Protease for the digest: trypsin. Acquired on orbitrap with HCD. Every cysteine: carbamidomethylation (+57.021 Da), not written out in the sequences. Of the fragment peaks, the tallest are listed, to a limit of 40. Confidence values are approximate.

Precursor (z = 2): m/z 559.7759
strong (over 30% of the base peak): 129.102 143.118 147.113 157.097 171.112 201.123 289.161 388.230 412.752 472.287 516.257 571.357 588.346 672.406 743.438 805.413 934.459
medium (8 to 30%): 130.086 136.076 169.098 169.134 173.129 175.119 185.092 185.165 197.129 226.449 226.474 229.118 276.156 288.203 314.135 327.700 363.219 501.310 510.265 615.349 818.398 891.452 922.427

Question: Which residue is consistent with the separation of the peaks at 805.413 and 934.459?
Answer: The two peaks differ by 129.046; this matches glutamate (E), residue mass 129.043.

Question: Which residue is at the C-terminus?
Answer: K, that is, lysine.

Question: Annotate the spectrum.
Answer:
- 147.113: y(1)
- 276.156: y(2)
- 805.413: y(7)
- 934.459: y(8)
- 516.257: y(9)²⁺
- 185.092: b(2)
- 314.135: b(3)
- 129.102: y(1)-H2O
- 130.086: y(1)-NH3
- 157.097: a(2)

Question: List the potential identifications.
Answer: SPEGLEVMEK
P(correct): 99%

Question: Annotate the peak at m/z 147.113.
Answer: What appears at m/z 147.113 is y(1), namely the last residue (K), charge 1+.

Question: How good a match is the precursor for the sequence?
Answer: The calculated m/z is 559.7735, so the error is +4.2 ppm.

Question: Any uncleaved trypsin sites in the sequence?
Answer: None.

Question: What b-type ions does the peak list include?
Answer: b2 and b3.